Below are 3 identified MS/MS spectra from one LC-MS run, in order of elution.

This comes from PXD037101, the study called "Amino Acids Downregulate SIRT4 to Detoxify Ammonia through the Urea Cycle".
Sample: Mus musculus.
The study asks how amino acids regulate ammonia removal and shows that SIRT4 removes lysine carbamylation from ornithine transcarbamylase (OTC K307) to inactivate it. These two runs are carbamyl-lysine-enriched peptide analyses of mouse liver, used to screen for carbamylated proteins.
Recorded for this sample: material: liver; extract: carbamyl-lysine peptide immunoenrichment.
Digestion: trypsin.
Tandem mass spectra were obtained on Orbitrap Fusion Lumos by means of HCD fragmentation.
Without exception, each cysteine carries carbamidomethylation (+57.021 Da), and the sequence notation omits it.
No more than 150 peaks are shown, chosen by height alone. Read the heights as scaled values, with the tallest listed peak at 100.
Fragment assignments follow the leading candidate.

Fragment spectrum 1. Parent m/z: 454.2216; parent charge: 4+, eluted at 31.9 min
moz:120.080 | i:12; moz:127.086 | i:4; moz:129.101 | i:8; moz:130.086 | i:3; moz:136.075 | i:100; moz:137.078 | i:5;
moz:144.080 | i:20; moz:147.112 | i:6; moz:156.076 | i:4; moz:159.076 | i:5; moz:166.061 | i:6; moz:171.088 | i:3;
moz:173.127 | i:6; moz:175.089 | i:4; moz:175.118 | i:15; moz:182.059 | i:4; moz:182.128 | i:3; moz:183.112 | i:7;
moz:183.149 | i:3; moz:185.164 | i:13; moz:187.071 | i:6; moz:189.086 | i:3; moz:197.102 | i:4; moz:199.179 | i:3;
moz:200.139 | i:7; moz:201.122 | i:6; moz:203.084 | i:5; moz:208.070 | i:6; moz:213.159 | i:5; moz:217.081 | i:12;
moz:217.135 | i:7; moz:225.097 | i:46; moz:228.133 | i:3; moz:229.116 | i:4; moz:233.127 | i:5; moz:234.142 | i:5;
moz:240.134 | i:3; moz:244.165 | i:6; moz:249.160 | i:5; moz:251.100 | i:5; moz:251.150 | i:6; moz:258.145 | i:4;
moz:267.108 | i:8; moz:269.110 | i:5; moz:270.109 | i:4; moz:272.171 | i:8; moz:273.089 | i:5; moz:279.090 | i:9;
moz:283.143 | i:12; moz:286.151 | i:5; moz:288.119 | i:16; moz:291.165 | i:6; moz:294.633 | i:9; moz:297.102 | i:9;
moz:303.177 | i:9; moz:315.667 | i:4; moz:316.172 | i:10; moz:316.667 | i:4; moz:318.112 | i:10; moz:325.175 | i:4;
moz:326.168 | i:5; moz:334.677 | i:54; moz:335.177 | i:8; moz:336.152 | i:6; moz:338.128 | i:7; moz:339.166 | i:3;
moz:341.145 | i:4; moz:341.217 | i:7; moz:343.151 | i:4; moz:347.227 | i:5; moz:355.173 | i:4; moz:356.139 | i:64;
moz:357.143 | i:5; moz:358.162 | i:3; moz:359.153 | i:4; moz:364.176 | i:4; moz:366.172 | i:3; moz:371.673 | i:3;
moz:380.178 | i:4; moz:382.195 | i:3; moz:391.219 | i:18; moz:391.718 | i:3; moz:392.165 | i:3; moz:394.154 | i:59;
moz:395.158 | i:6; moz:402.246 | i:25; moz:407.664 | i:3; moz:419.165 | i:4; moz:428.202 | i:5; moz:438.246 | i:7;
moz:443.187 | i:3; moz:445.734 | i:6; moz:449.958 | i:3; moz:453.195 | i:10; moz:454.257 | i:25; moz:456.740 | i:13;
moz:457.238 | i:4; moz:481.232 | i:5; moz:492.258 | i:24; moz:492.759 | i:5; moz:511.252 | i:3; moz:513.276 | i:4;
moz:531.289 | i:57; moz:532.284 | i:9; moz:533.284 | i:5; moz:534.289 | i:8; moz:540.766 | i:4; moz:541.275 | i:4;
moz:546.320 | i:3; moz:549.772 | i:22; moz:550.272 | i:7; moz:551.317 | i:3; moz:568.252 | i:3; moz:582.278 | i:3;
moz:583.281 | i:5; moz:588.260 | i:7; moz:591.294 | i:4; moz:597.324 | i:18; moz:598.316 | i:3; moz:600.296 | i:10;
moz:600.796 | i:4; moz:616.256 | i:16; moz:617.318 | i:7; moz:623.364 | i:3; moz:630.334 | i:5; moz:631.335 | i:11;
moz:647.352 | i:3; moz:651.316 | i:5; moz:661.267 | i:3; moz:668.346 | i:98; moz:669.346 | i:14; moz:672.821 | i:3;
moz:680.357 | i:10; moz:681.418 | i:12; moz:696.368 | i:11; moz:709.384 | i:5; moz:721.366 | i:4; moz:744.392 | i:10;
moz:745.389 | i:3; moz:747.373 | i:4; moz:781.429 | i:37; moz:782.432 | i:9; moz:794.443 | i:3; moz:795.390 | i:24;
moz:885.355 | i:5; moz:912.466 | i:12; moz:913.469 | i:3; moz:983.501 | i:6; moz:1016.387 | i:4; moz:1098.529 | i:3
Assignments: 136.075 [imm. Y], 137.078 [imm. Y M+1], 175.089 [internal AM-CO], 175.118 [y1+], 197.102 [a2+], 200.139 [internal VQ-CO], 201.122 [internal EV-CO], 203.084 [internal AM], 225.097 [b2+], 228.133 [internal VQ], 229.116 [internal EV], 251.150 [internal IH], 267.108 [internal HE], 286.151 [y2-NH3+], 303.177 [y2+], 334.677 [y5++], 335.177 [y5++ M+1], 338.128 [b3-H2O+], 356.139 [b3+], 357.143 [b3+ M+1], 359.153 [b6++], 391.219 [y6++], 391.718 [y6++ M+1], 392.165 [internal MPY], 402.246 [y3+], 407.664 [b7-NH3++], 449.958 [parent-NH3++++], 456.740 [y7++], 457.238 [y7++ M+1], 492.258 [y8++], 492.759 [y8++ M+1], 513.276 [y4-H2O+], 531.289 [y4+], 540.766 [y9-NH3++], 588.260 [a5+], 591.294 [y10-NH3++], 616.256 [b5+], 651.316 [y5-NH3+], 668.346 [y5+], 669.346 [y5+ M+1], 672.821 [y11-NH3++], 781.429 [y6+], 782.432 [y6+ M+1], 885.355 [b8-NH3+], 912.466 [y7+], 913.469 [y7+ M+1], 983.501 [y8+], 1016.387 [b9-NH3+]
Proposed sequence: SHMPYTNAMIHEVQR [0.90]
Matched intensity: 51%

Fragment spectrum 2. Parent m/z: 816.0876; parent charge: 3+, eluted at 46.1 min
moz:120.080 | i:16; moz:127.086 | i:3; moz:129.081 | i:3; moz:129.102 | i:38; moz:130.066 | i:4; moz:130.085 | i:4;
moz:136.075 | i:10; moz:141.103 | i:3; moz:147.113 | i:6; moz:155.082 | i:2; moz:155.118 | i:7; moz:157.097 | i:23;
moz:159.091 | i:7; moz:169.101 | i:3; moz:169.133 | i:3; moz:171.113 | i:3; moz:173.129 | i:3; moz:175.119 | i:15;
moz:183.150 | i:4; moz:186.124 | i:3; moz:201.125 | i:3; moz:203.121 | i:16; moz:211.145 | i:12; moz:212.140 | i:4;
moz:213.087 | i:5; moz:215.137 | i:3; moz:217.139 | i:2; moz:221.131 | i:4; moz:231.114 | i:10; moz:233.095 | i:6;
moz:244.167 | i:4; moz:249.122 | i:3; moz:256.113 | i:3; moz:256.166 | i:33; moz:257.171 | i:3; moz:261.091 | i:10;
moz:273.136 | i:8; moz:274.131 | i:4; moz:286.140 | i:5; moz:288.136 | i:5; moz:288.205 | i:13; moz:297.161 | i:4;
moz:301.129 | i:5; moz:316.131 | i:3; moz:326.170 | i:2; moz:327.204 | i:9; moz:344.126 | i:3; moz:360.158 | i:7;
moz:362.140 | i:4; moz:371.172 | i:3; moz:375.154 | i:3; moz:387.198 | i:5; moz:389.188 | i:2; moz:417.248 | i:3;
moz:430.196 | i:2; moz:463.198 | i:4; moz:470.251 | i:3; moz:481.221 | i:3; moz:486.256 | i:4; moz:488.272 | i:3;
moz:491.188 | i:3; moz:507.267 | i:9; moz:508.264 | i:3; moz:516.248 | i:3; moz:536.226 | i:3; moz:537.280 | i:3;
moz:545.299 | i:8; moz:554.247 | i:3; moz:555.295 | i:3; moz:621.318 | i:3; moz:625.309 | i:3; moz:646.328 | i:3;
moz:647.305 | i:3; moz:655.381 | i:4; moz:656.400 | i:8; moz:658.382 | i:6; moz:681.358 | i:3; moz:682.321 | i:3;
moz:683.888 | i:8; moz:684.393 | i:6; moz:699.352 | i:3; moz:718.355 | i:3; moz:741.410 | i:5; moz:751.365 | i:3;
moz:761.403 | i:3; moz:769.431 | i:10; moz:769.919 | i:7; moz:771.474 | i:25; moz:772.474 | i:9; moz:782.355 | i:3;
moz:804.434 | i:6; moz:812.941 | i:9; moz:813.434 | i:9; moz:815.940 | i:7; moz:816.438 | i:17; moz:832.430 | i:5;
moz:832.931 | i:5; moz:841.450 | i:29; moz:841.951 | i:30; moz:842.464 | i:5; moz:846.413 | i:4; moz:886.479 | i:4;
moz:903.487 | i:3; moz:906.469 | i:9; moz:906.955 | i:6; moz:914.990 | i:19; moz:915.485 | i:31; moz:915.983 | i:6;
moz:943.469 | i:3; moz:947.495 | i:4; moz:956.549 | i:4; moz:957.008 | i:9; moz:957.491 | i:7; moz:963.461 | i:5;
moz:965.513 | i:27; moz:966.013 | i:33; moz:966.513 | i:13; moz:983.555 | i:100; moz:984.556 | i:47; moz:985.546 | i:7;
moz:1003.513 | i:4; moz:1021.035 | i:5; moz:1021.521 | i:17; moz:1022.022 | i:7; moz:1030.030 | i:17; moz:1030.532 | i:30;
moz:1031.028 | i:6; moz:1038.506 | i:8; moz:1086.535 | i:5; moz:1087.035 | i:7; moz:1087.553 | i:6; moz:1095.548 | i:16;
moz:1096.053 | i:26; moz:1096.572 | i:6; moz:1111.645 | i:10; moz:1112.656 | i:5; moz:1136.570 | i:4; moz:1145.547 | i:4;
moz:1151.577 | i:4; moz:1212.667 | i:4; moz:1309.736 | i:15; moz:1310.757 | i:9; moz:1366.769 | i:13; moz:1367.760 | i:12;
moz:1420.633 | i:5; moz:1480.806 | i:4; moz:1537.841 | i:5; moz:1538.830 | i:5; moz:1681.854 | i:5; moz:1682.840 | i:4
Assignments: 120.080 [imm. F], 127.086 [internal GP-CO], 129.102 [a2+], 155.082 [internal GP], 157.097 [b2+], 175.119 [y1+], 213.087 [internal PD], 221.131 [internal TF-CO], 231.114 [internal TF-H2O], 233.095 [internal ME-CO], 249.122 [internal TF], 256.166 [b3+], 257.171 [b3+ M+1], 261.091 [internal ME], 288.205 [y2+], 326.170 [internal PDL], 327.204 [internal PTK], 344.126 [internal MET-H2O], 360.158 [internal VME], 362.140 [internal MET], 417.248 [y3+], 516.248 [b5+], 545.299 [y4+], 655.381 [y11++], 658.382 [y5+], 683.888 [y12++], 684.393 [y12++ M+1], 769.431 [y14++], 771.474 [y6+], 772.474 [y6+ M+1], 804.434 [y15-NH3++], 812.941 [y15++], 832.430 [y16-H2O++], 832.931 [y16-H2O++ M+1], 841.450 [y16++], 841.951 [y16++ M+1], 906.469 [y17-NH3++], 914.990 [y17++], 915.485 [y17++ M+1], 915.983 [y17++ M+2], 957.008 [y18-NH3++], 965.513 [y18++], 966.013 [y18++ M+1], 966.513 [y18++ M+2], 983.555 [y8+], 984.556 [y8+ M+1], 1021.035 [y19-H2O++], 1021.521 [y19-NH3++], 1022.022 [y19-NH3++ M+1], 1030.030 [y19++], 1030.532 [y19++ M+1], 1031.028 [y19++ M+2], 1086.535 [y20-H2O++], 1087.035 [y20-NH3++], 1095.548 [y20++], 1096.053 [y20++ M+1], 1111.645 [y9+], 1112.656 [y9+ M+1], 1136.570 [y21-NH3++], 1309.736 [y11+], 1366.769 [y12+], 1480.806 [y13+], 1537.841 [y14+], 1681.854 [y16+]
Proposed sequence: GVVMETFGSGNGPTKPDLLQELR picked at isotope +1 [0.99]
Matched intensity: 68%

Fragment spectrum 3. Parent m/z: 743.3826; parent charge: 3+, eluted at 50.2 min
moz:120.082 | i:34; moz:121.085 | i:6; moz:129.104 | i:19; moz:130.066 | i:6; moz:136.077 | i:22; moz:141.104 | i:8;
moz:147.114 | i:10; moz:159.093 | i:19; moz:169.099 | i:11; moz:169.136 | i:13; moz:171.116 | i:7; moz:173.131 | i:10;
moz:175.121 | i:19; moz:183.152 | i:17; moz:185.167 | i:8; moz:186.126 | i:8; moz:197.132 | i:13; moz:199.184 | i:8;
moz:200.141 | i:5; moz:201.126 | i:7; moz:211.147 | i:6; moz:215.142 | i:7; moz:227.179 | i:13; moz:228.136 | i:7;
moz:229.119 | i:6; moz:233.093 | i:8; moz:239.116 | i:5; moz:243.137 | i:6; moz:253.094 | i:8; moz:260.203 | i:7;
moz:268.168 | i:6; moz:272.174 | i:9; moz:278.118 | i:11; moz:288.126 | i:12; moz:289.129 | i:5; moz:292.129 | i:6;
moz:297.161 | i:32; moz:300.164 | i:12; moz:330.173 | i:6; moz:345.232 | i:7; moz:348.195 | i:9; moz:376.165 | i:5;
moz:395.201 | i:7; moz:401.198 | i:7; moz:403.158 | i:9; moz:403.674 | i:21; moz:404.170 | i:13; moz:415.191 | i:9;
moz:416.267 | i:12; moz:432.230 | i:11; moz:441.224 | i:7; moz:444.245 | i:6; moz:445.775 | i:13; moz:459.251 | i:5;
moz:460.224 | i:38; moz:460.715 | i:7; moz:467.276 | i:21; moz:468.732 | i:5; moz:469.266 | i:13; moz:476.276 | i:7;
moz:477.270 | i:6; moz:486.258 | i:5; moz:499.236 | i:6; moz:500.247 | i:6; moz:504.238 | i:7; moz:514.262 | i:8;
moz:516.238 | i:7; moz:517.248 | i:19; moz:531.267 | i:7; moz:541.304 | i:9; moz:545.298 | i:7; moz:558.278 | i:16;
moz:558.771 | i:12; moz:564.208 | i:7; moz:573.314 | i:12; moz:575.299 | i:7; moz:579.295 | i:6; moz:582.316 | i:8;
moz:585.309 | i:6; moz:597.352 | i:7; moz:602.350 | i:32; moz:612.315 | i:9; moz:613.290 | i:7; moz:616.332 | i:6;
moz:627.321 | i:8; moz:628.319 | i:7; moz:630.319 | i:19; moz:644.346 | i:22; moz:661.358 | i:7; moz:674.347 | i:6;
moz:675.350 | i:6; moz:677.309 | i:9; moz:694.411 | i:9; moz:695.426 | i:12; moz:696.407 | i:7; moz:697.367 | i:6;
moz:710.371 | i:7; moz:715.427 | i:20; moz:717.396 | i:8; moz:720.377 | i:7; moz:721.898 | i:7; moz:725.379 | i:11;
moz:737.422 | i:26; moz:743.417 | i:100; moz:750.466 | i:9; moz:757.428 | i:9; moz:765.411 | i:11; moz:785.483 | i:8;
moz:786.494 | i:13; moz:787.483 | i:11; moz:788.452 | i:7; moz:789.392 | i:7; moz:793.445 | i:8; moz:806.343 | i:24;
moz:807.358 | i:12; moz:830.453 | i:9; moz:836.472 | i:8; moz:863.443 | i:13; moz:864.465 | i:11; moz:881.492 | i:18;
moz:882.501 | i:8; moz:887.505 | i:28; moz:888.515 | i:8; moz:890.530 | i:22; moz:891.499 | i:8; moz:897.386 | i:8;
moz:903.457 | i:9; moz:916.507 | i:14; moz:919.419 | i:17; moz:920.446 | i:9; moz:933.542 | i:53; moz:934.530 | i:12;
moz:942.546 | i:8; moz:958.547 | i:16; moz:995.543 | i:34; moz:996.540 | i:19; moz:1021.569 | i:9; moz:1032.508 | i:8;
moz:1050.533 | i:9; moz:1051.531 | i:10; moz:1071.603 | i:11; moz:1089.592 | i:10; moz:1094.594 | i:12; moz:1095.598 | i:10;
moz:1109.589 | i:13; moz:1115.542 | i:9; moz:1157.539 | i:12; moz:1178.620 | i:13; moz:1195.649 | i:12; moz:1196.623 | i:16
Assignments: 120.082 [imm. F], 121.085 [imm. F M+1], 175.121 [y1+], 403.674 [b6++], 469.266 [y3+], 558.278 [b9-H2O++], 564.208 [b4+], 695.426 [y5+], 806.343 [b6+], 864.465 [y7-NH3+], 881.492 [y7+], 882.501 [y7+ M+1], 919.419 [b7+], 995.543 [y8+], 996.540 [y8+ M+1], 1032.508 [b8+], 1094.594 [y9+], 1095.598 [y9+ M+1], 1115.542 [b9-H2O+], 1178.620 [y10-NH3+], 1195.649 [y10+]
Proposed sequence: CHEHIEILTVNGELLFFR picked at isotope +1 [0.90]
Matched intensity: 18%